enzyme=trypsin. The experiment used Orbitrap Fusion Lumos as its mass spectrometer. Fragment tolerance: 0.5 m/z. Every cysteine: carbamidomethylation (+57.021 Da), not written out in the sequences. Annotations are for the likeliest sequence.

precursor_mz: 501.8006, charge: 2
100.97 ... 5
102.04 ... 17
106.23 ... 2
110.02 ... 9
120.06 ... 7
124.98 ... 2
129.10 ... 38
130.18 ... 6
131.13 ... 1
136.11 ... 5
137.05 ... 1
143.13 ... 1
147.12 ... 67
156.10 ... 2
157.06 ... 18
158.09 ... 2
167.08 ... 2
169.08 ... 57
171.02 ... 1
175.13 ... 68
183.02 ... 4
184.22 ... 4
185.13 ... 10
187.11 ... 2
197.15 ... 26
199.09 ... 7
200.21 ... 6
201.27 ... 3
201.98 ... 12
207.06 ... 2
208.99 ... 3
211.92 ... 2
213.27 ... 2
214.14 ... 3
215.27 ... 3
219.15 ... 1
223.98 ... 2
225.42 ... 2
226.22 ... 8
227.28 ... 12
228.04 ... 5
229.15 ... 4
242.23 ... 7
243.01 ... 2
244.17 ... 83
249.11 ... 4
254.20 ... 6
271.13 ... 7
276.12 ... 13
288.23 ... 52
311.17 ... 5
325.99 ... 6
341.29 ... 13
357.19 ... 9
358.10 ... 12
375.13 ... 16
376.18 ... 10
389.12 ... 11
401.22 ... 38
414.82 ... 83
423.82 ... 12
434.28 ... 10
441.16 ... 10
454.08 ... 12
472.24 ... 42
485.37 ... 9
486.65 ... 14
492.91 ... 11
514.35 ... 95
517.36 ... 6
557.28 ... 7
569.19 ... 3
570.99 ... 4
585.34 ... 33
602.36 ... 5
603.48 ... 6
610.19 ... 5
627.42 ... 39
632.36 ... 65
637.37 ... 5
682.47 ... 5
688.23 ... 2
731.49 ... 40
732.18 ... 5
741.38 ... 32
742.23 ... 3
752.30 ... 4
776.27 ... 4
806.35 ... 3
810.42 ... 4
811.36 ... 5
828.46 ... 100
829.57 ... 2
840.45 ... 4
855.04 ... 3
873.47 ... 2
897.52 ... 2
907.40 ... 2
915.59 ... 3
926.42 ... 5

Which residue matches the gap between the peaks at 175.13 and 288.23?
A gap of 113.10 fits leucine or isoleucine (L/I), residue mass 113.08.

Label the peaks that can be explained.
a2 (147.12); b2-H2O or y1-H2O (157.06); y1 (175.13); y2-NH3 (271.13); y2 (288.23); b4-H2O (358.10); y3 (401.22); y7 2+ (414.82); p-H2O 2+ (492.91); y4 (514.35); b6 (602.36); y5 (627.42); y6 (741.38); y6 iso1 (742.23); y7 (828.46); y7 iso1 (829.57); y8-H2O (897.52); y8 (915.59)

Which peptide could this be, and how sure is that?
SSSNIILLR
Assignment confidence: 0.99

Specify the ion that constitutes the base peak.
The ion y7 gives the peak at m/z 828.46; it corresponds to the last 7 residues (SNIILLR), charge 1+.

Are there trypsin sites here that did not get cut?
Count: 0.